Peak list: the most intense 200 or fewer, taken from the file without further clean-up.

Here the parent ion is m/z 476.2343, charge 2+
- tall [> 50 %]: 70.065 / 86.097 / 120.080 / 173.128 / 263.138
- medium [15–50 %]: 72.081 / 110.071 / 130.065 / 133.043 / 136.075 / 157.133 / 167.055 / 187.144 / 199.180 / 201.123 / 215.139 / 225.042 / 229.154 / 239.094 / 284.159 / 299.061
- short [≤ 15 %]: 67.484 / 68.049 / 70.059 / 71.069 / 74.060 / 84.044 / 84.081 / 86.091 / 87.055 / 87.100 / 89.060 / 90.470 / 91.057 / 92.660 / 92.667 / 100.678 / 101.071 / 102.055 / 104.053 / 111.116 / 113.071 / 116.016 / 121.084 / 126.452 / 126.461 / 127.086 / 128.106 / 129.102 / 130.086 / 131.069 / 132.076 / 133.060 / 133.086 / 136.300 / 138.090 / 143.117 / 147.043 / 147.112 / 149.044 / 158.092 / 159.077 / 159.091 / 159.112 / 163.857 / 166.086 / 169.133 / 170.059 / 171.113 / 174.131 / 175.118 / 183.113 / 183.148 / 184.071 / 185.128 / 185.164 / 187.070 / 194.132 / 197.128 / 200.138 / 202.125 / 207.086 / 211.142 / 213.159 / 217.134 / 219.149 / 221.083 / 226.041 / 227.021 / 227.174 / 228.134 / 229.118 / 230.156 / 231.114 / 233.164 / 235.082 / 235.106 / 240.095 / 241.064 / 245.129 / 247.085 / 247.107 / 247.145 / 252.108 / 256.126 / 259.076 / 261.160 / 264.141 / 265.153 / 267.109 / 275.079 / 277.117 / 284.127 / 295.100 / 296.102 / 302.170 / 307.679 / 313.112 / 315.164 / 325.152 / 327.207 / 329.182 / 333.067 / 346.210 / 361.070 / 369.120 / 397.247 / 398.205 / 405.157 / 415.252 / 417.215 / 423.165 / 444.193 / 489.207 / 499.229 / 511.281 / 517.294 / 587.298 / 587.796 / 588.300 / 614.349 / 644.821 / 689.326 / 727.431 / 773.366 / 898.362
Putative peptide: TVTINC[Carbamidomethyl]PF
Assignment confidence: 99%
Close rivals: nothing close
Modifications: carbamidomethylation on C6 | Formula: C42H66N10O13S | Error: +0.9 ppm | Matched intensity: 48% | Backbone bonds with an ion: 6 of 7 | Source protein: Polymeric immunoglobulin receptor (PIGR, P01833) | Residues: 147-154 | Taxon: Homo sapiens | Measured neutral mass: 950.454 Da | Order not shown by the fragments: T1-V2
Assignments:
imm(P)	70.065
imm(P) 13C	71.069
imm(V)	72.081
a1	74.060
imm(L/I)	86.097
imm(N)	87.055
imm(L/I) 13C	87.100
imm(F)	120.080
imm(F) 13C	121.084
imm(C(cam))	133.043
y1	166.086
a2	173.128
a2 13C	174.131
b2-18	183.113
int TI-28	187.144
int TI-18	197.128
int IN-28	200.138
b2	201.123
b2 13C	202.125
int TI	215.139
int IN	228.134
y2-18	245.129
int NC[Carbamidomethyl]-28	247.085
y2	263.138
y2 13C	264.141
int NC[Carbamidomethyl]	275.079
b3-18	284.159
b3	302.170
int TIN	329.182
b4-18	397.247
y3-18	405.157
b4	415.252
y3	423.165
int TINC[Carbamidomethyl]	489.207
b5-18	511.281
b6	689.326

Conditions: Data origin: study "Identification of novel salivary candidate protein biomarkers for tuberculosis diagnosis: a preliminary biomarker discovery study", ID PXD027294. In terms of species, the sample is from Homo sapiens. For digestion, trypsin was used. Spectra were recorded on Q Exactive using HCD fragmentation.